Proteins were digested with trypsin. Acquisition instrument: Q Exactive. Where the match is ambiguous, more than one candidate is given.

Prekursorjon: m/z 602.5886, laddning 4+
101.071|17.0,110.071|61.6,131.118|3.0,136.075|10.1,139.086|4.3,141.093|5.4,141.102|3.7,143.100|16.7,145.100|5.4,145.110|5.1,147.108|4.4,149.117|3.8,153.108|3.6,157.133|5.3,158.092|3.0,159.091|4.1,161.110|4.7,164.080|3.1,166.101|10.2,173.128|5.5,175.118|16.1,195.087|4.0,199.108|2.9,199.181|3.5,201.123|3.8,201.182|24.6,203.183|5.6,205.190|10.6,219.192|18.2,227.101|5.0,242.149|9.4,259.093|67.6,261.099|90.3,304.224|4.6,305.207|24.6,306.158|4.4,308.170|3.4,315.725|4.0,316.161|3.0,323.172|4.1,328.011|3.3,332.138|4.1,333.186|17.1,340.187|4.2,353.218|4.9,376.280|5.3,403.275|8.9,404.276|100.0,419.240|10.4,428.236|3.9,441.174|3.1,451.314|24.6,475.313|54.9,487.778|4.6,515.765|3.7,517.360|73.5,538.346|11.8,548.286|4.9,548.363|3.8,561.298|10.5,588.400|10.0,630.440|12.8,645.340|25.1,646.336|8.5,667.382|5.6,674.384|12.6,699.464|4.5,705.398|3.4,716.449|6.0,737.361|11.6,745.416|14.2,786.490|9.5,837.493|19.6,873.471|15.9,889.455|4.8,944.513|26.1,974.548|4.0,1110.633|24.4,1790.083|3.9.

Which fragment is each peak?
101.071 is imm Q, 110.071 is imm H, 305.207 is whole tag, 308.170 is internal LHG, 376.280 is a1, 404.276 is b1, 451.314 is y1, 487.778 is y6 2+, 517.360 is b2, 538.346 is y2, 630.440 is b3, 667.382 is y3, 699.464 is b4-H2O, 737.361 is y10-NH3 2+, 786.490 is b5-H2O, 837.493 is y5, 889.455 is y13 2+, 974.548 is y6

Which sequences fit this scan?
[iTRAQ8plex]-VLISSLQDC[Carbamidomethyl]LHGIESK[iTRAQ8plex] - secure, 99%

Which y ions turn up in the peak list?
y1, y2, y3, y5, y6 and y13.

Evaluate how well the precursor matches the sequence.
A theoretical m/z of 602.5923 puts the error at -6.2 ppm.